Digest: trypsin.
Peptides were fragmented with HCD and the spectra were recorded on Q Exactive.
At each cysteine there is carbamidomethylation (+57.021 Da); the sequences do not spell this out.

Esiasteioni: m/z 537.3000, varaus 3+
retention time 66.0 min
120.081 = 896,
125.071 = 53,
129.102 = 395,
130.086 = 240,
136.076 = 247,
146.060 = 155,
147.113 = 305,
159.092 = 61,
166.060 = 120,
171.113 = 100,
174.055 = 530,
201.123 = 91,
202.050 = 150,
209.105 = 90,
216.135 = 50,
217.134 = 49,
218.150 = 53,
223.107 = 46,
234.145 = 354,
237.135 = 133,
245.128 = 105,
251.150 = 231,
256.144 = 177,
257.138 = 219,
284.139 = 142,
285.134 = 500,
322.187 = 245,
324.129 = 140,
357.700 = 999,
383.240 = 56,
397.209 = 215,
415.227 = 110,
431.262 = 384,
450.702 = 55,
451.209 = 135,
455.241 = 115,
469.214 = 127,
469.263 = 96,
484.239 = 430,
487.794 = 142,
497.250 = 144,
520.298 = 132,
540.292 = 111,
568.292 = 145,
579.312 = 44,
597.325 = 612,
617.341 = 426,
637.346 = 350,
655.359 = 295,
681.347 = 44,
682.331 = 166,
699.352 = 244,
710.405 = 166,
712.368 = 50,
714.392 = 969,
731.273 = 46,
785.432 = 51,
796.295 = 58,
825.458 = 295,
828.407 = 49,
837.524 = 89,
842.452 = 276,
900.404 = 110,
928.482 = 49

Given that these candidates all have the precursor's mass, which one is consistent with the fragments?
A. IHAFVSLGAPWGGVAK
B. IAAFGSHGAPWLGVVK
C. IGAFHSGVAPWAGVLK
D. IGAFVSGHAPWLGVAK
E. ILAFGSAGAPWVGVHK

Select A (IHAFVSLGAPWGGVAK).

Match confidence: near certain, 99%
Peaks accounted for: y1 at 147.113, y2 at 218.150, y5 at 431.262, y5²⁺ at 216.135, y6 at 617.341, y7 at 714.392, y7²⁺ at 357.700, y8 at 785.432, y9 at 842.452, b2 at 251.150, b3 at 322.187, b6 at 655.359, b8 at 825.458, y1-H2O at 129.102, y1-NH3 at 130.086, y2-NH3 at 201.123, b6-H2O at 637.346, int LG at 171.113, int HA at 209.105, int PW-CO at 256.144, int PW at 284.139, int HAFV at 455.241, int PWGGV at 497.250, int PWGGVA at 568.292, imm. F at 120.081, imm. W at 159.092